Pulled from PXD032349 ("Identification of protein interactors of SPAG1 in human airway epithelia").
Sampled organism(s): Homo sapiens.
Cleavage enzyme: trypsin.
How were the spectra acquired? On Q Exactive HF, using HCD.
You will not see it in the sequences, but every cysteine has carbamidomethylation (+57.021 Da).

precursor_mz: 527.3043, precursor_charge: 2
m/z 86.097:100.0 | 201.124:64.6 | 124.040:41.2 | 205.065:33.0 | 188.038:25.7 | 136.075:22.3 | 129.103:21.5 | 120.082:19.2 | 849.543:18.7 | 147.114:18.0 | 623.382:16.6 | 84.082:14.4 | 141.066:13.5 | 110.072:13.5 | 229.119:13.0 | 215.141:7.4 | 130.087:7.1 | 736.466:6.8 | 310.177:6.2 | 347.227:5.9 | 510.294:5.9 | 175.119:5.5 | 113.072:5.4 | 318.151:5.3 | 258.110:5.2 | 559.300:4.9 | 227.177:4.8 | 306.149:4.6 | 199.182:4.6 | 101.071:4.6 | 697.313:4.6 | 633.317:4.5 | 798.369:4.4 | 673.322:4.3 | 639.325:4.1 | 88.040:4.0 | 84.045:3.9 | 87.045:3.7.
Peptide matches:
1) GM(ox)LLLYSLK - 99%
PTMs: oxidation on M2
Explained intensity: 66%
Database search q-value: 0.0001
Source protein: Dynein axonemal intermediate chain 1 (DNAI1, Q9UI46)
Residues: 363-371
Taxon: Homo sapiens
Fragment ions: immonium K-NH3 = 84.082, immonium L/I = 86.097, y1-H2O = 129.103, y1-NH3 = 130.087, immonium Y = 136.075, b2-CH4SO = 141.066, y1 = 147.114, internal LL-CO = 199.182, internal SL = 201.124, b2 = 205.065, internal LL = 227.177, b3 = 318.151, y3 = 347.227, y4 = 510.294, y5 = 623.382, y6 = 736.466, y7 = 849.543